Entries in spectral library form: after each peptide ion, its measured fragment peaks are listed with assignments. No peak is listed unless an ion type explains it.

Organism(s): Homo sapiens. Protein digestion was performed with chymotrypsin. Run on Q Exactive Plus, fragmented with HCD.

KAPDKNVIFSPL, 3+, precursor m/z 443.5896
(753.425 0.02) <b7>
(667.375 0.02) <int PDKNVI>
(554.292 0.02) <int PDKNV>
(550.810 0.03) <b10++>
(542.303 0.03) <b10-H2O++ iso1>
(541.804 0.03) <b10-H2O++>
(507.289 0.03) <b9++>
(433.757 0.03) <b8++>
(412.220 0.04) <b4>
(377.216 0.03) <b7++>
(368.704 0.02) <b7-NH3++>
(316.186 0.03) <y3>
(229.154 0.46) <y2>
(200.139 0.08) <b2>
(183.113 0.02) <b2-NH3>
(182.129 0.01) <b2-H2O>
(132.102 0.04) <y1>
(120.081 1.00) <immonium F>
Confidence: firm

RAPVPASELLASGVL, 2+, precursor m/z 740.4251
(1249.691 0.54) <b13>
(1192.660 0.10) <b12>
(1105.643 0.26) <b11>
(1034.600 0.31) <b10>
(1006.609 0.10) <a10>
(921.512 0.75) <b9>
(808.429 0.73) <b8>
(679.389 0.19) <b7>
(625.340 0.09) <b13++>
(616.343 0.22) <b13-H2O++>
(592.355 0.07) <b6>
(587.832 0.10) <b12-H2O++>
(553.323 0.42) <b11++>
(517.801 0.87) <b10++>
(461.261 1.00) <b9++>
(428.248 0.07) <y5-H2O>
(424.265 0.46) <b4>
(404.718 0.25) <b8++>
(396.272 0.07) <a4>
(395.713 0.14) <b8-H2O++>
(315.165 0.13) <int ASGV>
(244.129 0.19) <int SGV>
(231.170 0.19) <y2>
(226.118 0.15) <int SGV-H2O>
(216.098 0.08) <int ASG>
(198.088 0.07) <int ASG-H2O>
(132.102 0.24) <y1>
(102.055 0.13) <immonium E>
Confidence: good